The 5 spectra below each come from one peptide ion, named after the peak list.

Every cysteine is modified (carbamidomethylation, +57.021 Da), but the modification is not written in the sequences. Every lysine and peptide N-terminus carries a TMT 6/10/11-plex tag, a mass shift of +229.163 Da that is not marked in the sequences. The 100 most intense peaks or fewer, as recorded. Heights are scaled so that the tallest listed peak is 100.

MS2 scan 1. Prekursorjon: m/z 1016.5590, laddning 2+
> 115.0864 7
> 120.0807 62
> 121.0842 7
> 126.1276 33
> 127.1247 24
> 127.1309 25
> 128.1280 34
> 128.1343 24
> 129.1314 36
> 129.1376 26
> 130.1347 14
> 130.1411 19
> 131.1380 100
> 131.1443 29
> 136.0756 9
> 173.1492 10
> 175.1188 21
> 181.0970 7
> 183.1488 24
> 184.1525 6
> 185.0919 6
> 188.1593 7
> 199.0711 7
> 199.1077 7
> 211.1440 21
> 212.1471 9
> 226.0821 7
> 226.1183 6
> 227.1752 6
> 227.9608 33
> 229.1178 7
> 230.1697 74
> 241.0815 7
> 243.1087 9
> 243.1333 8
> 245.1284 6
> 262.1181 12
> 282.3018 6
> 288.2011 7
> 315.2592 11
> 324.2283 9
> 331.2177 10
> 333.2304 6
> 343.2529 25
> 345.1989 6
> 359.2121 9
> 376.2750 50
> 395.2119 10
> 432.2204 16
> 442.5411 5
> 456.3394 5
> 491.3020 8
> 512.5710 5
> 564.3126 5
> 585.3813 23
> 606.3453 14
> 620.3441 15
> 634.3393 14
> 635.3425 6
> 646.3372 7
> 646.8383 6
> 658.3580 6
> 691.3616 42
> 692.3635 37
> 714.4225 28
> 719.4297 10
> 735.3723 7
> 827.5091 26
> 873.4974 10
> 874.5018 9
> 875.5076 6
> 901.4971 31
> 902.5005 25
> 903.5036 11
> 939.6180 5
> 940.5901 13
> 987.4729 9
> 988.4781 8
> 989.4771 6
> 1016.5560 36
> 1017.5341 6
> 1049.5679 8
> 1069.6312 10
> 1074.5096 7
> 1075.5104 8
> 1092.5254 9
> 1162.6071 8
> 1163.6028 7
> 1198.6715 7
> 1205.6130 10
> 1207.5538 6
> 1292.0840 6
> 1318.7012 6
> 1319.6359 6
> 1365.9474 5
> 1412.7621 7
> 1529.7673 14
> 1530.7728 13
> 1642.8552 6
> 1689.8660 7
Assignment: ILEELIEEVDEDK [99%]
Modified residues: only the fixed ones
Elemental formula: C84[13C]8H152N16[15N]2O32
Cleavages seen: 12 of 12
Taxon: Drosophila melanogaster
Peaks accounted for: [(131.14, "tag reporter"), (230.17, "tag ion"), (376.28, "y1"), (129.13, "tag reporter"), (1016.56, "p++"), (128.13, "tag reporter"), (126.13, "tag reporter"), (131.14, "tag reporter"), (714.42, "b4"), (827.51, "b5"), (129.14, "tag reporter"), (343.25, "b1"), (127.13, "tag reporter"), (127.12, "tag reporter"), (128.13, "tag reporter"), (585.38, "b3"), (130.14, "tag reporter"), (620.34, "y3"), (130.13, "tag reporter"), (940.59, "b6"), (315.26, "a1"), (1069.63, "b7"), (1205.61, "y8"), (1092.53, "y7"), (1075.51, "y7-NH3"), (491.30, "y2"), (1689.87, "y12"), (735.37, "y4"), (1198.67, "b8"), (1412.76, "b10"), (1074.51, "y7-H2O"), (1318.70, "y9"), (456.34, "b2")]

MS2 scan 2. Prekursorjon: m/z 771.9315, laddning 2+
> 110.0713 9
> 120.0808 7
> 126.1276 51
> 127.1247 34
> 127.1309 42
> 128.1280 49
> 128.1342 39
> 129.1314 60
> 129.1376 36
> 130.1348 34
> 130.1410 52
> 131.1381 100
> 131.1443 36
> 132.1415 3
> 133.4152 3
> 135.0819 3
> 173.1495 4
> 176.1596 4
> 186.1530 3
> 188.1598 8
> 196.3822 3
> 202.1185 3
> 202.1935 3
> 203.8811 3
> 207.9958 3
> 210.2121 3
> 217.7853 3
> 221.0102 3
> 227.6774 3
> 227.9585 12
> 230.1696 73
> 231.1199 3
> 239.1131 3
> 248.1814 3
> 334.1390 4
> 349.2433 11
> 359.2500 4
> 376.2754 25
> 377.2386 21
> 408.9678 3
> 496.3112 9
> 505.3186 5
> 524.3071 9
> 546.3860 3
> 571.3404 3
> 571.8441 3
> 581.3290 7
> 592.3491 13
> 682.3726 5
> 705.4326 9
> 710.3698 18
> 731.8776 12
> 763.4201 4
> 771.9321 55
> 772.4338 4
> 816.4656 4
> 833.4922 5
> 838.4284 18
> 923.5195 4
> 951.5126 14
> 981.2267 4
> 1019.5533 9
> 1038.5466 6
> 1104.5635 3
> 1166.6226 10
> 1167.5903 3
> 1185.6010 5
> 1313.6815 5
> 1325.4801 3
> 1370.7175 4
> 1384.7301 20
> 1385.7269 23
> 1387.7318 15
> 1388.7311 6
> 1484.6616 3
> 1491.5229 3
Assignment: FFGEQLSEK [99%]
Modified residues: only the fixed ones
Elemental formula: C66[13C]8H113N13[15N]2O20
Cleavages seen: 8 of 8
Taxon: Drosophila melanogaster
Peaks accounted for: [(131.14, "tag reporter"), (230.17, "tag ion"), (129.13, "tag reporter"), (771.93, "p++"), (130.14, "tag reporter"), (126.13, "tag reporter"), (128.13, "tag reporter"), (127.13, "tag reporter"), (128.13, "tag reporter"), (131.14, "tag reporter"), (129.14, "tag reporter"), (127.12, "tag reporter"), (130.13, "tag reporter"), (376.28, "y1"), (377.24, "b1"), (710.37, "b4"), (838.43, "b5"), (951.51, "b6"), (592.35, "y3"), (349.24, "a1"), (1166.62, "y8"), (1019.55, "y7"), (524.31, "b2"), (496.31, "a2"), (705.43, "y4"), (581.33, "b3"), (120.08, "imm(F)"), (1038.55, "b7"), (682.37, "a4"), (833.49, "y5"), (505.32, "y2"), (772.43, "p++ M+1"), (763.42, "p-NH3++"), (334.14, "int FGE"), (923.52, "a6"), (816.47, "y5-NH3"), (359.25, "y1-NH3"), (1167.59, "b8"), (132.14, "tag reporter M+1")]

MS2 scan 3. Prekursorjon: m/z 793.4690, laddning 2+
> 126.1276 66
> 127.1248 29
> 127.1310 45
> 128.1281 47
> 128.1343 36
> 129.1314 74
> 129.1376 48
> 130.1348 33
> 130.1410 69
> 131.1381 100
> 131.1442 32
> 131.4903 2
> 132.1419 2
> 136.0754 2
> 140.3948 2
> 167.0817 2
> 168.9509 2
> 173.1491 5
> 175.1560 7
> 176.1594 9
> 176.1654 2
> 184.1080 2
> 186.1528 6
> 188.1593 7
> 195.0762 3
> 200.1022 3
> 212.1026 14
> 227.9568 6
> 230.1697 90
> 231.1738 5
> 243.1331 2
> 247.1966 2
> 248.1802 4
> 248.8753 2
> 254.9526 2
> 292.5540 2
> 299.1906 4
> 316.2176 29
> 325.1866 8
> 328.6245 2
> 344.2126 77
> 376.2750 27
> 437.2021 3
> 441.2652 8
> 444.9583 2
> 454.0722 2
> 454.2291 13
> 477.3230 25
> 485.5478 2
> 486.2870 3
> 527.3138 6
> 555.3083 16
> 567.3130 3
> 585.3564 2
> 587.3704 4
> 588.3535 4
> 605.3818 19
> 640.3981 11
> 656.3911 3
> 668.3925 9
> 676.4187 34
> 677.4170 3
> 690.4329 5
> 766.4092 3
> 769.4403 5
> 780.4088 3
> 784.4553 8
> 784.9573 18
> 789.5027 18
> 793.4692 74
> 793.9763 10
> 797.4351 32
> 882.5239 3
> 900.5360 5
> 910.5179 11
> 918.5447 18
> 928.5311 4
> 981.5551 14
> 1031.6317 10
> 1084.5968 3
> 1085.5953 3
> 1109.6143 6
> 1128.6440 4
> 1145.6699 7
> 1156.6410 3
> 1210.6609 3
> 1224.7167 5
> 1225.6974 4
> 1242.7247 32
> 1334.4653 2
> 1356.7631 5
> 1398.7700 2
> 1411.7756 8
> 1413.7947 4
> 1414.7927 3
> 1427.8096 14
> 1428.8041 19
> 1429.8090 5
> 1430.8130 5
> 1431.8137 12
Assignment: NPNLELAQTK [99%]
Modified residues: only the fixed ones
Elemental formula: C64[13C]8H122N16[15N]2O21
Cleavages seen: 9 of 9
Taxon: Drosophila melanogaster
Peaks accounted for: [(131.14, "tag reporter"), (230.17, "tag ion"), (344.21, "b1"), (129.13, "tag reporter"), (793.47, "p++"), (130.14, "tag reporter"), (126.13, "tag reporter"), (129.14, "tag reporter"), (128.13, "tag reporter"), (127.13, "tag reporter"), (128.13, "tag reporter"), (676.42, "y4"), (130.13, "tag reporter"), (1242.72, "y9"), (131.14, "tag reporter"), (797.44, "b5"), (316.22, "a1"), (127.12, "tag reporter"), (376.28, "y1"), (477.32, "y2"), (605.38, "y3"), (784.96, "p-NH3++"), (918.54, "y6"), (789.50, "y5"), (555.31, "b3"), (981.56, "b7"), (212.10, "int PN"), (454.23, "int PNLE"), (640.40, "a4"), (910.52, "b6"), (1031.63, "y7"), (793.98, "p++ M+1"), (668.39, "b4"), (441.27, "b2"), (325.19, "int PNL"), (1145.67, "y8"), (1109.61, "b8"), (527.31, "a3"), (1224.72, "y9-H2O"), (769.44, "a5"), (900.54, "y6-H2O"), (231.17, "tag ion M+1"), (587.37, "y3-H2O"), (1225.70, "y9-NH3"), (1128.64, "y8-NH3"), (588.35, "y3-NH3"), (1210.66, "b9"), (780.41, "b5-NH3"), (882.52, "a6"), (567.31, "int PNLEL"), (677.42, "y4 M+1"), (200.10, "int AQ"), (243.13, "int LE"), (132.14, "tag reporter M+1"), (184.11, "int PN-CO")]

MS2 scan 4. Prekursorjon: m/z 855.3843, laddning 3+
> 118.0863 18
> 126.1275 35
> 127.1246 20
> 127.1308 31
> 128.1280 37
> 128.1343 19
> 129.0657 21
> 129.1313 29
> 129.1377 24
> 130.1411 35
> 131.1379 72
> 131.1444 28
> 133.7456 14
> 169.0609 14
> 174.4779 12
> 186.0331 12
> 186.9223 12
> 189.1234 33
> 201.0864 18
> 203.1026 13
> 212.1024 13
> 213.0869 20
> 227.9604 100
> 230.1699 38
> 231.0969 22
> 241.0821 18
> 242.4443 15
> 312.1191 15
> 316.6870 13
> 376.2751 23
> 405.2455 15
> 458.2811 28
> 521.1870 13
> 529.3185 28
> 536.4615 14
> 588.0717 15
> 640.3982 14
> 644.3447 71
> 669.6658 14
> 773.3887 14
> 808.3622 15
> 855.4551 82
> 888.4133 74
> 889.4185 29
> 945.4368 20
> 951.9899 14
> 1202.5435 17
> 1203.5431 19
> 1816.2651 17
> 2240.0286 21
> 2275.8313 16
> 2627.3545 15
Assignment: EVADEDGQETEQAETQGAEEAV [90%]
Modified residues: only the fixed ones
Elemental formula: C100[13C]4H163N26[15N]O48
Cleavages seen: 9 of 21
Taxon: Drosophila melanogaster
Peaks accounted for: [(888.41, "b6"), (131.14, "tag reporter"), (644.34, "b4"), (230.17, "tag ion"), (128.13, "tag reporter"), (126.13, "tag reporter"), (130.14, "tag reporter"), (189.12, "y2"), (127.13, "tag reporter"), (889.42, "b6 M+1"), (129.13, "tag reporter"), (131.14, "tag reporter"), (529.32, "b3"), (458.28, "b2"), (129.14, "tag reporter"), (127.12, "tag reporter"), (945.44, "b7"), (128.13, "tag reporter"), (1203.54, "b9 M+1"), (118.09, "y1"), (1202.54, "b9"), (773.39, "b5")]

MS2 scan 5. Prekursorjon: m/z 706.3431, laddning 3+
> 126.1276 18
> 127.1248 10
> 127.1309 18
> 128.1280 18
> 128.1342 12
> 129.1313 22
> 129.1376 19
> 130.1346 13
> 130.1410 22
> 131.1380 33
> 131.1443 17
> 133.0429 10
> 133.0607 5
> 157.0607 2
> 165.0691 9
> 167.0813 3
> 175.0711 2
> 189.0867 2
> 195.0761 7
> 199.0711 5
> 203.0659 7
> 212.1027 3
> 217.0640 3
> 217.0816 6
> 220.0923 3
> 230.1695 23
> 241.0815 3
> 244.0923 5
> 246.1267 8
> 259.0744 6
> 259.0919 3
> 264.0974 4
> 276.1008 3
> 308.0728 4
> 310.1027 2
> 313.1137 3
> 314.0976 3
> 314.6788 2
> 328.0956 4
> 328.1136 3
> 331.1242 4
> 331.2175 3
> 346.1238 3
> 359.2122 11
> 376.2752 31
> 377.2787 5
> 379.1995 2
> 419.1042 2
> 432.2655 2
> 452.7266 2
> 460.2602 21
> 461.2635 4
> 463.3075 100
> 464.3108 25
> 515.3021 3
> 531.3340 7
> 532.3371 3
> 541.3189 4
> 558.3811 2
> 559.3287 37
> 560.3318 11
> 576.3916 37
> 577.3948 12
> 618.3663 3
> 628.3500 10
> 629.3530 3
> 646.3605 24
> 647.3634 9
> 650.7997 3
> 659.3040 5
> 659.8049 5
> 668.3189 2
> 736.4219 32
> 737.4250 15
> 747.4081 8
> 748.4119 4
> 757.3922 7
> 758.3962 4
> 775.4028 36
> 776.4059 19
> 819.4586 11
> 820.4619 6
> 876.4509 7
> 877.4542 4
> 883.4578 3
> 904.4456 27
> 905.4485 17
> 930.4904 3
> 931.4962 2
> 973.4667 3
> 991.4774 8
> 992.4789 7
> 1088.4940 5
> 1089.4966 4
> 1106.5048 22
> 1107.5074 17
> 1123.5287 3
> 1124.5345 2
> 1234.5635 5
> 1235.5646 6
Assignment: ETVSEESDQM[Oxidation]CLSK [99%]
Modified residues: oxidation on M10
Elemental formula: C80[13C]8H147N19[15N]2O34S2
Cleavages seen: 13 of 13
Taxon: Drosophila melanogaster
Peaks accounted for: [(463.31, "y2"), (576.39, "y3"), (559.33, "b3"), (775.40, "b5"), (131.14, "tag reporter"), (736.42, "y4"), (376.28, "y1"), (904.45, "b6"), (464.31, "y2 M+1"), (646.36, "b4"), (230.17, "tag ion"), (130.14, "tag reporter"), (129.13, "tag reporter"), (1106.50, "b8"), (460.26, "b2"), (776.41, "b5 M+1"), (129.14, "tag reporter"), (126.13, "tag reporter"), (128.13, "tag reporter"), (127.13, "tag reporter"), (1107.51, "b8 M+1"), (131.14, "tag reporter"), (905.45, "b6 M+1"), (737.43, "y4 M+1"), (130.13, "tag reporter"), (577.39, "y3 M+1"), (128.13, "tag reporter"), (359.21, "b1"), (819.46, "y5-CH4SO"), (560.33, "b3 M+1"), (133.04, "imm(C(cam))"), (127.12, "tag reporter"), (628.35, "b4-H2O"), (647.36, "b4 M+1"), (991.48, "b7"), (747.41, "a5"), (531.33, "a3"), (203.07, "int SD"), (992.48, "b7 M+1"), (876.45, "a6"), (757.39, "b5-H2O"), (1235.56, "b9 M+1"), (820.46, "y5-CH4SO M+1"), (217.08, "int SE"), (244.09, "int DQ"), (377.28, "y1 M+1"), (1234.56, "b9"), (199.07, "int SE-H2O"), (1088.49, "b8-H2O"), (331.12, "int SDQ"), (461.26, "b2 M+1"), (758.40, "b5-H2O M+1"), (1089.50, "b8-H2O M+1"), (877.45, "a6 M+1"), (748.41, "a5 M+1"), (308.07, "int M[Oxidation]C"), (541.32, "b3-H2O"), (328.11, "int SEE-H2O"), (973.47, "b7-H2O"), (276.10, "int QM[Oxidation]"), (629.35, "b4-H2O M+1"), (346.12, "int SEE"), (259.09, "int EE"), (883.46, "y5"), (241.08, "int EE-H2O"), (618.37, "a4"), (331.22, "a1"), (532.34, "a3 M+1"), (313.11, "int SDQ-H2O"), (189.09, "int SE-CO"), (558.38, "y3-H2O"), (432.27, "a2"), (175.07, "int SD-CO")]

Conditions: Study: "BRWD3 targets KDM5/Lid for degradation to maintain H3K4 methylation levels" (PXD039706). organism=Drosophila melanogaster. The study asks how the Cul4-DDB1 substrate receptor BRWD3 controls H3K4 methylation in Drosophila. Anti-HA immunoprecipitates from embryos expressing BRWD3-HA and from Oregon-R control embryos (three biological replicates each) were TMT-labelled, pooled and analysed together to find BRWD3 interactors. Sample conditions: material: embryos; time: 18-24 h after egg laying; extract: anti-HA immunoprecipitation; mixed conditions: BRWD3-HA IP and Oregon-R control IP, 3 replicates each. The peptides come from proteins digested with trypsin. Instrument = Orbitrap Fusion; fragmentation = HCD.